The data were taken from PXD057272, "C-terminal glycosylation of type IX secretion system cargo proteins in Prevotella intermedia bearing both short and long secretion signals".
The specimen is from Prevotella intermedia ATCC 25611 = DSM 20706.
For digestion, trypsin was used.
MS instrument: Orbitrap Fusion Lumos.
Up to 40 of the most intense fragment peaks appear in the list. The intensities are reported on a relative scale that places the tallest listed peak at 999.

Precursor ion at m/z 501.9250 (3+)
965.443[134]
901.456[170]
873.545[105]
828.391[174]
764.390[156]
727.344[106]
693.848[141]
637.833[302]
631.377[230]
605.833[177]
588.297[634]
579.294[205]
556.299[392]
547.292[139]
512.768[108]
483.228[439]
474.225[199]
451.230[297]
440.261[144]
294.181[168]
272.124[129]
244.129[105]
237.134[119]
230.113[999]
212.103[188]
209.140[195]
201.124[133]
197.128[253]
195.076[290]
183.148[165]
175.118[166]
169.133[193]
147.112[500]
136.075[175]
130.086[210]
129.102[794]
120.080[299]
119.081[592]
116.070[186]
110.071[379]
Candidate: TQVPLHTM[Oxidation]QASFK
Match confidence: 99%
Alternatives: none
Mods: oxidation on M8; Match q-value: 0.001; Neutral mass: 1502.753 Da; Cleavage: one end was not made by the enzyme; Stretches of unproven order: T1-Q2, P4-L5, M8-S11
Fragment matches: 147.112 = y1, 294.181 = y2, 727.344 = y6, 828.391 = y7, 965.443 = y8, 483.228 = y8++, 588.297 = y10++, 637.833 = y11++, 230.113 = b2, 129.102 = y1-H2O, 130.086 = y1-NH3, 764.390 = y7-CH4SO, 901.456 = y8-CH4SO, 451.230 = y8-CH4SO++, 474.225 = y8-H2O++, 556.299 = y10-CH4SO++, 579.294 = y10-H2O++, 605.833 = y11-CH4SO++, 212.103 = b2-H2O, 169.133 = int. VP-CO, 197.128 = int. VP, 110.071 = imm. H, 120.080 = imm. F